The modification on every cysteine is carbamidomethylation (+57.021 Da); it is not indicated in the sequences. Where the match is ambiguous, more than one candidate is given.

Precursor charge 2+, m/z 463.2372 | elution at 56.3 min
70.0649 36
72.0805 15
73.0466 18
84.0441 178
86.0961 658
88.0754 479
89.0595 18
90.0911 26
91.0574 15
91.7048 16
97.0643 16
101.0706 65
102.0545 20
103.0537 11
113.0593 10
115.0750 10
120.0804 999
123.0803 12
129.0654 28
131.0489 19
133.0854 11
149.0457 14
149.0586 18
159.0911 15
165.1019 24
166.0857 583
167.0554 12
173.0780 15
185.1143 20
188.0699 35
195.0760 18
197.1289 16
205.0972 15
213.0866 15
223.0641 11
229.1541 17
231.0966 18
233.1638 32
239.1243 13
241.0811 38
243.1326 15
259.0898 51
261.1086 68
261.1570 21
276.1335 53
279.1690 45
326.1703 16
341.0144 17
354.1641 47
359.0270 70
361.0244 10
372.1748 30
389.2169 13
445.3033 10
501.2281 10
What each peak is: 84.0441 -> Imm-E-H2O, 86.0961 -> Imm-L/I, 101.0706 -> Imm-Q, 102.0545 -> a1, 120.0804 -> Imm-F, 166.0857 -> y1, 231.0966 -> a2, 241.0811 -> b2-H2O, 243.1326 -> int EL, 259.0898 -> b2, 276.1335 -> int FQ, 279.1690 -> y2, 354.1641 -> b3-H2O, 372.1748 -> b3, 389.2169 -> y3-H2O, 501.2281 -> b4-H2O
Matches: {"EELFQLF": 0.70, "another sequence or form": 0.30}
Precursor neutral mass: 924.460 Da

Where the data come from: The enzyme used for digestion was trypsin. The fragmentation method was HCD.